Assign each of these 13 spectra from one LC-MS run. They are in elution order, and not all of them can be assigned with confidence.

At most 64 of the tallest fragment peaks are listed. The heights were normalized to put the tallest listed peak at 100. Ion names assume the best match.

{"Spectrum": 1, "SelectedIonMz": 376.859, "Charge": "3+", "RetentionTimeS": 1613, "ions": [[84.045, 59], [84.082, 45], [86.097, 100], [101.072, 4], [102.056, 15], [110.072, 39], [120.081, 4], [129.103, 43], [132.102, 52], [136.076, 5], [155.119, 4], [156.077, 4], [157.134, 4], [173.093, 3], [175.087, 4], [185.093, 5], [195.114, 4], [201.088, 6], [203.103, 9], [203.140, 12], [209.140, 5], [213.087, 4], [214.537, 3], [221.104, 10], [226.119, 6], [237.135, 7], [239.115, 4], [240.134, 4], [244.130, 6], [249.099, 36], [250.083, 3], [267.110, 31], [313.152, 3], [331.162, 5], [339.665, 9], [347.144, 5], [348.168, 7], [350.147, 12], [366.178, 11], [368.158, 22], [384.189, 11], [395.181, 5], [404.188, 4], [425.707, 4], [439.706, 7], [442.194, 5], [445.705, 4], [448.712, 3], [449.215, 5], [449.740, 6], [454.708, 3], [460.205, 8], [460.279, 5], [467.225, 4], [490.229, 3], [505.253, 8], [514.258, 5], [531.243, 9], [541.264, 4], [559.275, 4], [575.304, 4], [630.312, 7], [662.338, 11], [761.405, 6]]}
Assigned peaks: {"84.045": "imm(E-H2O)", "84.082": "imm(K-NH3)", "86.097": "imm(L/I)", "102.056": "imm(E)", "110.072": "imm(H)", "132.102": "y1", "173.093": "EA-CO internal", "201.088": "EA internal", "203.103": "a2", "203.140": "y2", "209.140": "HV-CO internal", "213.087": "b2-H2O", "237.135": "HV internal", "239.115": "EH-CO internal", "244.130": "DK internal", "249.099": "EH-H2O internal", "267.110": "EH internal", "313.152": "SDK-H2O internal", "331.162": "SDK internal", "348.168": "EHV-H2O internal", "350.147": "b3-H2O", "366.178": "EHV internal", "368.158": "b3", "449.215": "b4-H2O", "449.740": "y8^2", "454.708": "b8-H2O^2", "460.205": "SDKE internal", "460.279": "y4", "467.225": "b4", "490.229": "b9-H2O^2", "505.253": "y9-H2O^2", "514.258": "y9^2", "575.304": "y5", "662.338": "y6", "761.405": "y7"}
Interpretation: TEHVSDKEAL
P(correct): 99%
Calculated monoisotopic mass: 1127.5459 Da | From protein: Integral membrane protein 2C (ITM2C, Q9NQX7) | Residues: 205-214 | Measured neutral mass: 1127.555 Da

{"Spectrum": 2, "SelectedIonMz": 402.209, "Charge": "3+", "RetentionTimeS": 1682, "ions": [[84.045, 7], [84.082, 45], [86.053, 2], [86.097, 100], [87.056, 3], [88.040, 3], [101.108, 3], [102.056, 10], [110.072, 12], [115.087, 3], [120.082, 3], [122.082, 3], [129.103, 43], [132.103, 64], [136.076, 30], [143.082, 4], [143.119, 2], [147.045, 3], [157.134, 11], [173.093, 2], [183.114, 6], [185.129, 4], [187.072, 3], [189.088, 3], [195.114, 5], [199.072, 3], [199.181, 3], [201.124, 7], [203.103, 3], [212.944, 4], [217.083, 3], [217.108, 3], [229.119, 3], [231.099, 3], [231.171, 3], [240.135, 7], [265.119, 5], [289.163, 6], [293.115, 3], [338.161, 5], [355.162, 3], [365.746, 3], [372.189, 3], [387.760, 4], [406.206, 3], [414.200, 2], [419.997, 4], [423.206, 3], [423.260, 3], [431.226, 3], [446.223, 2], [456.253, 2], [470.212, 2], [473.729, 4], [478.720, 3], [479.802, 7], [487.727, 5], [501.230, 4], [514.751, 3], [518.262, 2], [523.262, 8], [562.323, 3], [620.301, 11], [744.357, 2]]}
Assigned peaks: {"84.045": "imm(E-H2O)", "84.082": "imm(K-NH3)", "86.097": "imm(L/I)", "87.056": "imm(N)", "88.040": "imm(D)", "101.108": "a1", "102.056": "imm(E)", "132.103": "y1", "231.171": "y2", "240.135": "b2-H2O", "355.162": "b3-NH3", "372.189": "b3", "414.200": "b7-H2O^2", "423.206": "b7^2", "478.720": "b8-H2O^2", "487.727": "b8^2", "501.230": "b4", "744.357": "b6"}
Interpretation: KENEKDTEVL
P(correct): 99%
Calculated monoisotopic mass: 1203.5983 Da | From protein: Macoilin (MACO1, Q8N5G2) | Residues: 545-554 | Measured neutral mass: 1203.605 Da

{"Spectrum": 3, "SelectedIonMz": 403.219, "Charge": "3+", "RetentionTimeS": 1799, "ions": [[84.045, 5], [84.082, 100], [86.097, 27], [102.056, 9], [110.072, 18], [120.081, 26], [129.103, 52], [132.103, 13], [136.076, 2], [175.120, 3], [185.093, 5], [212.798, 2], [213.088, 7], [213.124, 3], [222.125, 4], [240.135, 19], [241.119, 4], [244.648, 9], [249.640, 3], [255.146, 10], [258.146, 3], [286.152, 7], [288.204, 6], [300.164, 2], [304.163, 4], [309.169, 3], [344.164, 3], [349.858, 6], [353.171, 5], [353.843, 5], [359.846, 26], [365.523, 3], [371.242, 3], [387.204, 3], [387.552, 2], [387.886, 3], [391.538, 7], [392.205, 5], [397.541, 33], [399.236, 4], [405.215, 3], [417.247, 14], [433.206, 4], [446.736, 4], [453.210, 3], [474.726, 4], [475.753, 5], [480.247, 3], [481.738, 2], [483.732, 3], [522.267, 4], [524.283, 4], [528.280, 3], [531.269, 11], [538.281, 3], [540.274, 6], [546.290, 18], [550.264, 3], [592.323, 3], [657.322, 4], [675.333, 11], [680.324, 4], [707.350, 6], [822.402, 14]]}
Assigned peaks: {"84.045": "imm(E-H2O)", "84.082": "imm(K-NH3)", "86.097": "imm(L/I)", "102.056": "imm(E)", "120.081": "imm(F)", "132.103": "y1", "240.135": "b2-H2O", "241.119": "b2-NH3", "258.146": "b2", "288.204": "y2", "387.204": "EKF-H2O internal", "397.541": "p-NH3^3", "399.236": "y3-H2O", "405.215": "EKF internal", "417.247": "y3", "475.753": "y7^2", "528.280": "y4-H2O", "531.269": "y8-H2O^2", "540.274": "y8^2", "546.290": "y4", "657.322": "y5-H2O", "675.333": "y5", "822.402": "y6"}
Interpretation: KEKFEEERL
P(correct): 99%
Calculated monoisotopic mass: 1206.6245 Da | From protein: Kinesin-like protein KIF16B (KIF16B, Q96L93) | Residues: 676-684 | Measured neutral mass: 1206.635 Da

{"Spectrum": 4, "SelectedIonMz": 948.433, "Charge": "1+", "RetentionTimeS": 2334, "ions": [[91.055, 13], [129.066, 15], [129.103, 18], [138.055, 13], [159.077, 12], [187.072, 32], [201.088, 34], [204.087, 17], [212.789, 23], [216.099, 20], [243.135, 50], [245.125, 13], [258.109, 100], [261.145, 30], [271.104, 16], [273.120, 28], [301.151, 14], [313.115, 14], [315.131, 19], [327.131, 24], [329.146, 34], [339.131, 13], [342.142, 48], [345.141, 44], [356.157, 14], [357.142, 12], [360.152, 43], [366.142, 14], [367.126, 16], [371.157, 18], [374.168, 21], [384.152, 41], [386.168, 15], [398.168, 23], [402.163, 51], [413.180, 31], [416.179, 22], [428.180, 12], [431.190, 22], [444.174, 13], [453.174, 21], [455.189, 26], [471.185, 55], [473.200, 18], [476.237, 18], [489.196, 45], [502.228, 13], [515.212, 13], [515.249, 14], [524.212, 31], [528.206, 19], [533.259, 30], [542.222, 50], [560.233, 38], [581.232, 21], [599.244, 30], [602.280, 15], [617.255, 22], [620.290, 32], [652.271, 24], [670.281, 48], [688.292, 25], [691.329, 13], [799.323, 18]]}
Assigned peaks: {"159.077": "a2", "187.072": "b2", "216.099": "ASG internal", "243.135": "y2-H2O", "258.109": "b3", "261.145": "y2", "273.120": "GSGA internal", "301.151": "a4", "329.146": "b4", "345.141": "SGAE internal", "398.168": "b5-H2O", "416.179": "b5", "455.189": "b6-H2O", "473.200": "b6", "476.237": "y5", "515.249": "y6-H2O", "533.259": "y6", "542.222": "b7-H2O", "560.233": "b7", "599.244": "b8-H2O", "602.280": "y7-H2O", "617.255": "b8", "620.290": "y7", "670.281": "b9-H2O", "688.292": "b9", "691.329": "y8", "799.323": "b10-H2O"}
Interpretation: GEAASGSGAEL
P(correct): 99%
Calculated monoisotopic mass: 947.4196 Da | From protein: Protein FAM8A1 (FAM8A1, Q9UBU6) | Residues: 77-87 | Measured neutral mass: 947.426 Da

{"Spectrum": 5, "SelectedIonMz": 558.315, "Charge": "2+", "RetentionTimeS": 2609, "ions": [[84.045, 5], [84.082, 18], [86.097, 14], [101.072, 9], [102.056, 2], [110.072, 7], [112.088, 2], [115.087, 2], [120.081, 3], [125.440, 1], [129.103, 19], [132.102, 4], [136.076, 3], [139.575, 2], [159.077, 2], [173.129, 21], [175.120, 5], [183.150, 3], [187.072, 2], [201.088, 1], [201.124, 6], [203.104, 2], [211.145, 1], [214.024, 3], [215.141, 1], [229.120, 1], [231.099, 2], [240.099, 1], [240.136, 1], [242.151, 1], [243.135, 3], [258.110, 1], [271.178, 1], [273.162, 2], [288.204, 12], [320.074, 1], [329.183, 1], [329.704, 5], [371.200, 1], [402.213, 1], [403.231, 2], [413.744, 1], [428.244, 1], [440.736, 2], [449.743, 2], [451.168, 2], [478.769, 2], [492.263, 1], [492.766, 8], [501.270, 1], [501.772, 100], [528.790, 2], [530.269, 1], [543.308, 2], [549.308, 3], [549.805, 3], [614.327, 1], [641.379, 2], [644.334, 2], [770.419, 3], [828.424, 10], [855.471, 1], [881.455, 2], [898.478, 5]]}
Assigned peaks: {"84.045": "imm(E-H2O)", "86.097": "imm(L/I)", "101.072": "imm(Q)", "102.056": "imm(E)", "112.088": "imm(R-NH3)", "132.102": "y1", "173.129": "a2", "201.124": "b2", "271.178": "y2-NH3", "288.204": "y2", "329.183": "b3", "329.704": "y5^2", "403.231": "y3", "449.743": "y7-NH3^2", "492.766": "b8^2", "549.308": "p-H2O^2", "549.805": "p-NH3^2", "614.327": "b5", "641.379": "y5-NH3", "770.419": "y6-NH3", "828.424": "b7", "898.478": "y7-NH3"}
Interpretation: SLQERVDRL
P(correct): 99%
Calculated monoisotopic mass: 1114.6095 Da | From protein: Actin-binding protein WASF1 (WASF1, Q92558) | Residues: 68-76 | Measured neutral mass: 1114.615 Da

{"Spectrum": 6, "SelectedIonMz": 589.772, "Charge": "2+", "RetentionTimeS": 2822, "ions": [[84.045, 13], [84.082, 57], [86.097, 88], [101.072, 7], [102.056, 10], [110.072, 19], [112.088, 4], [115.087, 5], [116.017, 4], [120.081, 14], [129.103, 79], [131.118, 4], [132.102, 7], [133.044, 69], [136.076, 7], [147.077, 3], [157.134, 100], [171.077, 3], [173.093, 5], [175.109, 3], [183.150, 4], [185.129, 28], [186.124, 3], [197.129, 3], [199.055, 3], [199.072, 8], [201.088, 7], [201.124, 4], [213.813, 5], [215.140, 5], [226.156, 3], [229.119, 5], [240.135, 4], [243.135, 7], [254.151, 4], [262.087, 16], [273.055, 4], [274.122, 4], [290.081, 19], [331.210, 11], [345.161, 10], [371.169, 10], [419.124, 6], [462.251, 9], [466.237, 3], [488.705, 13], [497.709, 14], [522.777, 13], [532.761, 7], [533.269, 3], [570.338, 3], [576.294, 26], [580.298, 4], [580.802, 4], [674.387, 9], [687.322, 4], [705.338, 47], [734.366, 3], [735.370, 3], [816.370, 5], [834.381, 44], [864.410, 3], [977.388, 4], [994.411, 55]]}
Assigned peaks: {"84.045": "imm(E-H2O)", "86.097": "imm(L/I)", "101.072": "a2", "102.056": "imm(E)", "112.088": "imm(R-NH3)", "175.109": "y2", "331.210": "y3", "345.161": "b4", "462.251": "y4", "576.294": "y5", "687.322": "y6-H2O", "705.338": "y6", "816.370": "y7-H2O", "834.381": "y7"}
Interpretation: GALCEENMRGV
P(correct): 90%
From protein: Elongation factor 2 (EEF2, P13639) | Residues: 690-700 | Measured neutral mass: 1177.529 Da

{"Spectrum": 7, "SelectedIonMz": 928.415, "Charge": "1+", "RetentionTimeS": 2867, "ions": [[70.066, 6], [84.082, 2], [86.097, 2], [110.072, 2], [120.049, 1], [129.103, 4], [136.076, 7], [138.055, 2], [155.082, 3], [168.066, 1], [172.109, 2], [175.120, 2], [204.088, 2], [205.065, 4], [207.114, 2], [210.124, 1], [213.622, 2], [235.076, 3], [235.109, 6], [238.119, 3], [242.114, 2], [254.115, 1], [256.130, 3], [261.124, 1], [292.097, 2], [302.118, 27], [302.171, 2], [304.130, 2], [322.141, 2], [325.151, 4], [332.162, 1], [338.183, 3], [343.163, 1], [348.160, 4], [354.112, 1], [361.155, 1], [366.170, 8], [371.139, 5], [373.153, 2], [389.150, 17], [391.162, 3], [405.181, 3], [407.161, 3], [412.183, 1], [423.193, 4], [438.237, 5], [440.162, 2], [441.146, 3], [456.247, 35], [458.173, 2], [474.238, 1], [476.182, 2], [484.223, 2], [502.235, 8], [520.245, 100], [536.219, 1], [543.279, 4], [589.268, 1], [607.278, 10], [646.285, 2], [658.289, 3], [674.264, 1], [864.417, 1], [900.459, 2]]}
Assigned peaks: {"70.066": "imm(P)", "86.097": "imm(L/I)", "136.076": "imm(Y)", "155.082": "PG internal", "205.065": "GM[Oxidation] internal", "207.114": "a2", "235.076": "M[Oxidation]S internal", "235.109": "b2", "242.114": "SPG internal", "292.097": "GM[Oxidation]S internal", "302.118": "PGM[Oxidation] internal", "302.171": "y3-CH4SO", "322.141": "b3", "343.163": "ASSP internal", "348.160": "y3-H2O", "366.170": "y3", "389.150": "SPGM[Oxidation] internal", "391.162": "b4-H2O", "405.181": "y4-H2O", "423.193": "y4", "456.247": "y5-CH4SO", "502.235": "y5-H2O", "520.245": "y5", "543.279": "y6-CH4SO", "589.268": "y6-H2O", "607.278": "y6", "646.285": "b7-CH4SO", "864.417": "p-CH4SO"}
Interpretation: YASSPGM[Oxidation]SL
P(correct): 99%
Calculated monoisotopic mass: 927.4008 Da | From protein: RUN domain-containing protein 1 (RUNDC1, Q96C34) | Residues: 443-451 | Measured neutral mass: 927.408 Da

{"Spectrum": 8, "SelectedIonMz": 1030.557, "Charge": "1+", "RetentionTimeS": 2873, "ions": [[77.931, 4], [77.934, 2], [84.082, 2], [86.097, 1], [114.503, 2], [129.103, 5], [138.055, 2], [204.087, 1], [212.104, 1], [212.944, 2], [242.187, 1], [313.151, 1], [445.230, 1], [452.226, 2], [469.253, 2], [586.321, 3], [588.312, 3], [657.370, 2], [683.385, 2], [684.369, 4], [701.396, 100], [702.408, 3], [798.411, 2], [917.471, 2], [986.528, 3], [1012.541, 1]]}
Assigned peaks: {"86.097": "imm(L/I)", "212.104": "PN internal", "313.151": "PNT internal", "469.253": "PNTR internal", "586.321": "y5-H2O", "683.385": "y6-H2O", "684.369": "y6-NH3", "701.396": "y6", "798.411": "b7", "1012.541": "p-H2O"}
Interpretation: TIDPNTRTL
P(correct): 90%
Calculated monoisotopic mass: 1029.5455 Da | From protein: GTP-binding protein 4 (GTPBP4, Q9BZE4) | Residues: 163-171 | Measured neutral mass: 1029.550 Da

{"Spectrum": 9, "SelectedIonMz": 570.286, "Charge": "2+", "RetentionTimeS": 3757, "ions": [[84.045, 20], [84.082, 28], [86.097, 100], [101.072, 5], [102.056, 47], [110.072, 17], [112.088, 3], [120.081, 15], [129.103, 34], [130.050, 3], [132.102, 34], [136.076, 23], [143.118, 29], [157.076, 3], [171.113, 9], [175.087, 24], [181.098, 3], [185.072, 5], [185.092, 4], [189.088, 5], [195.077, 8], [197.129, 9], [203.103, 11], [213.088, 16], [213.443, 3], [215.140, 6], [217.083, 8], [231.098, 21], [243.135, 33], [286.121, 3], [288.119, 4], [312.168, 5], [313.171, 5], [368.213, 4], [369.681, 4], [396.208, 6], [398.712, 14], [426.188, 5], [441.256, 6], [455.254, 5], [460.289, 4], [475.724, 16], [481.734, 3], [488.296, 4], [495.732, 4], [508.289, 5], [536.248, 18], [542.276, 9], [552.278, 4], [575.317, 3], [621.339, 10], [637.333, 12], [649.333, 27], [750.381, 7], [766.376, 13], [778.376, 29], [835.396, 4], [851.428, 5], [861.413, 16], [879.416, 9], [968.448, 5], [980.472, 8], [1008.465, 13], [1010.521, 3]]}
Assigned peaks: {"84.045": "imm(E-H2O)", "86.097": "imm(L/I)", "102.056": "imm(E)", "112.088": "imm(R-NH3)", "132.102": "y1", "136.076": "imm(Y)", "243.135": "y2-H2O", "495.732": "b8-H2O^2", "536.248": "b4", "621.339": "a5", "649.333": "b5", "750.381": "a6", "778.376": "b6", "851.428": "a7", "861.413": "b7-H2O", "879.416": "b7", "980.472": "a8", "1008.465": "b8"}
Interpretation: RESYIETEL
P(correct): 99%
Calculated monoisotopic mass: 1138.5506 Da | From protein: Clathrin heavy chain 2 (CLTCL1, P53675) | Residues: 1165-1173 | Measured neutral mass: 1138.557 Da

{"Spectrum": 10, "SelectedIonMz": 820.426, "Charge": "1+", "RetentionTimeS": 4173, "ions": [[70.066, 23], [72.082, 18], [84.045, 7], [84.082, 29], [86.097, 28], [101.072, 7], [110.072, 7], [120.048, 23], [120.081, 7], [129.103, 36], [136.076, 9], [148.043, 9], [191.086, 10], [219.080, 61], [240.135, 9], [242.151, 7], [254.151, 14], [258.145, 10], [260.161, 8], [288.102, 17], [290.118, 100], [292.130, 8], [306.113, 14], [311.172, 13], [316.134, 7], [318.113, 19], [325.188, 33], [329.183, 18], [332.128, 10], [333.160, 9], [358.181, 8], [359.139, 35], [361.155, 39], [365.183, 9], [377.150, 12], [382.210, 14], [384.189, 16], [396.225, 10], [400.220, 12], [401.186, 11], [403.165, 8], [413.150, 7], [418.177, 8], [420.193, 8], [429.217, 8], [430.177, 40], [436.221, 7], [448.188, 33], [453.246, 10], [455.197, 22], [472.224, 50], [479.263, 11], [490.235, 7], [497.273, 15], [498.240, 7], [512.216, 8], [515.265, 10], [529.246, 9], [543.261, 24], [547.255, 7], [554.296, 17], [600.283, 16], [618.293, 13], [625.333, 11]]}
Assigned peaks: {"86.097": "imm(L/I)", "191.086": "a2", "219.080": "b2", "240.135": "SLG-H2O internal", "242.151": "LGA internal", "258.145": "SLG internal", "288.102": "M[Oxidation]AS-H2O internal", "290.118": "b3", "306.113": "M[Oxidation]AS internal", "329.183": "ASLG internal", "359.139": "b4-H2O", "377.150": "b4", "472.224": "b5-H2O", "490.235": "b5", "529.246": "b6-H2O", "547.255": "b6", "554.296": "b7-CH4SO", "600.283": "b7-H2O", "618.293": "b7"}
Interpretation: AM[Oxidation]ASLGALA
P(correct): 75%
Next best: AAM[Oxidation]ASLGAL (prob. 10%)
Another sequence also explains some of the peaks.
Measured neutral mass: 819.419 Da

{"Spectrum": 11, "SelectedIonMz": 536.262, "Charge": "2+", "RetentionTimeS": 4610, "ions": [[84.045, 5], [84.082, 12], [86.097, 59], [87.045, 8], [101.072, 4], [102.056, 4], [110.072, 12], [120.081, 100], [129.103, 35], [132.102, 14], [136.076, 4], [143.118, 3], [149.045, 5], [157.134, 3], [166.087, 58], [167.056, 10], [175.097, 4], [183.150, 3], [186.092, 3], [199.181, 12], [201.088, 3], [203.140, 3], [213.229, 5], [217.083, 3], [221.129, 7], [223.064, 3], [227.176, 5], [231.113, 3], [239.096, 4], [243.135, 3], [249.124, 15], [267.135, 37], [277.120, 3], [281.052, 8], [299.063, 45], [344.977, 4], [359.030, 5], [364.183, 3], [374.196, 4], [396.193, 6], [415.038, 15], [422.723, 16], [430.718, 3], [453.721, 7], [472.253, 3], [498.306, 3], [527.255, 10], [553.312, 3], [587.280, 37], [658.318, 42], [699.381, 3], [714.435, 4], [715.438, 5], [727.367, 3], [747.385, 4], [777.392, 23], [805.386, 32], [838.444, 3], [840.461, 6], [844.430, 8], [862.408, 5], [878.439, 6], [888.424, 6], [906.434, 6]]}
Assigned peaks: {"84.045": "imm(E-H2O)", "102.056": "imm(E)", "120.081": "imm(F)", "166.087": "y1", "217.083": "ES internal", "249.124": "y2-H2O", "267.135": "y2", "396.193": "y3-H2O", "453.721": "b8^2", "472.253": "b4", "527.255": "p-H2O^2", "587.280": "b5", "658.318": "b6", "777.392": "a7", "805.386": "b7", "878.439": "a8", "888.424": "b8-H2O", "906.434": "b8"}
Interpretation: RESVDAFTF
P(correct): 99%
Calculated monoisotopic mass: 1070.5033 Da | From protein: Kelch-like protein 26 (KLHL26, Q53HC5) | Residues: 181-189 | Measured neutral mass: 1070.509 Da

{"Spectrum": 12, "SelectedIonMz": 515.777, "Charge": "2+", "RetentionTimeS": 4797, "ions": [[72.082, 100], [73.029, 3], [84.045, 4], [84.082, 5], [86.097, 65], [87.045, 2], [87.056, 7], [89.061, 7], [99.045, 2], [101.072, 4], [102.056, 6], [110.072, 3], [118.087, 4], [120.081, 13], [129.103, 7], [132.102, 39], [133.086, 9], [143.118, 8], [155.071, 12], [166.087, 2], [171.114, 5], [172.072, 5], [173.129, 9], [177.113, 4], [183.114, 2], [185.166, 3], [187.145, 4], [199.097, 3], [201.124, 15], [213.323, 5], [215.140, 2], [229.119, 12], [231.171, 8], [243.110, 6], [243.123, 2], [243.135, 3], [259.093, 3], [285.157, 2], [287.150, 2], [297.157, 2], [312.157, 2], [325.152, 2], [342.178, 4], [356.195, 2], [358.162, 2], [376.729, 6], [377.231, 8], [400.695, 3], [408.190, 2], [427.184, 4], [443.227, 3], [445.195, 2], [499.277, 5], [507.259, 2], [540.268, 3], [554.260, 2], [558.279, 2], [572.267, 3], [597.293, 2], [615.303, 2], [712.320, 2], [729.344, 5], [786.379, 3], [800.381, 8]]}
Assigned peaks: {"72.082": "imm(V)", "84.045": "imm(E-H2O)", "86.097": "imm(L/I)", "87.056": "imm(N)", "102.056": "imm(E)", "132.102": "y1", "143.118": "IG-CO internal", "171.114": "IG internal", "172.072": "GN internal", "201.124": "a2", "229.119": "b2", "231.171": "y2", "243.110": "GNA internal", "259.093": "EE internal", "285.157": "IGN internal", "342.178": "GNAV internal", "356.195": "IGNA internal", "358.162": "b3", "427.184": "b4-H2O", "445.195": "b4", "507.259": "p-NH3^2", "540.268": "b5-H2O", "558.279": "b5", "597.293": "b6-H2O", "615.303": "b6", "712.320": "b7-NH3", "729.344": "b7", "800.381": "b8"}
Interpretation: VEESIGNAVL
P(correct): 99%
Calculated monoisotopic mass: 1029.5342 Da | From protein: TBC1 domain family member 14 (TBC1D14, Q9P2M4) | Residues: 366-375 | Measured neutral mass: 1029.539 Da

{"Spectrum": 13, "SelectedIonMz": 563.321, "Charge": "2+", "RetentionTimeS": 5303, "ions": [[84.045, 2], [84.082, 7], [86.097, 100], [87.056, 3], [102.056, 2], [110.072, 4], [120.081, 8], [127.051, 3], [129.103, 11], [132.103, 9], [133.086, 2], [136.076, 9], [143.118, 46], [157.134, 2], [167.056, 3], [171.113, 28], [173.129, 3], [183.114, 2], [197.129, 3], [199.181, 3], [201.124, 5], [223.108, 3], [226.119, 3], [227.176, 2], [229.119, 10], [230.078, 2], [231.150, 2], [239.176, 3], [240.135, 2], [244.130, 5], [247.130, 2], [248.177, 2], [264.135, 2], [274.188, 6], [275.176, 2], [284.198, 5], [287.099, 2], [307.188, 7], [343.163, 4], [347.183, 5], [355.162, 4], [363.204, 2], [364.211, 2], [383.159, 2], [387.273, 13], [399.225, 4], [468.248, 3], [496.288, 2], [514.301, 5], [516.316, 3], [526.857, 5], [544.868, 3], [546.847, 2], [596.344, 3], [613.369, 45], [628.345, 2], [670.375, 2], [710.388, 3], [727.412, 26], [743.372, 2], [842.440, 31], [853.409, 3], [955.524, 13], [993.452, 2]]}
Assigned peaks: {"84.045": "imm(E-H2O)", "86.097": "imm(L/I)", "87.056": "imm(N)", "102.056": "imm(E)", "143.118": "a2", "171.113": "b2", "199.181": "LL-CO internal", "201.124": "LD-CO internal", "227.176": "LL internal", "229.119": "LD internal", "230.078": "DN internal", "274.188": "y2", "284.198": "b3", "307.188": "y5^2", "343.163": "LDN internal", "364.211": "y6^2", "387.273": "y3", "399.225": "b4", "496.288": "PELR internal", "516.316": "y4", "596.344": "y5-NH3", "613.369": "y5", "710.388": "y6-NH3", "727.412": "y6", "842.440": "y7", "955.524": "y8"}
Interpretation: GLLDNPELRV
P(correct): 99%
Calculated monoisotopic mass: 1124.6190 Da | From protein: F-box only protein 22 (FBXO22, Q8NEZ5) | Residues: 210-219 | Measured neutral mass: 1124.627 Da

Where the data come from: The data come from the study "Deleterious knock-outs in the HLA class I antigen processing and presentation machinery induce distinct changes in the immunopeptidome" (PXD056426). The specimen is from Homo sapiens. These peptides were analyzed without prior protease digestion. Fragmentation was carried out by HCD, with Q Exactive HF as the instrument.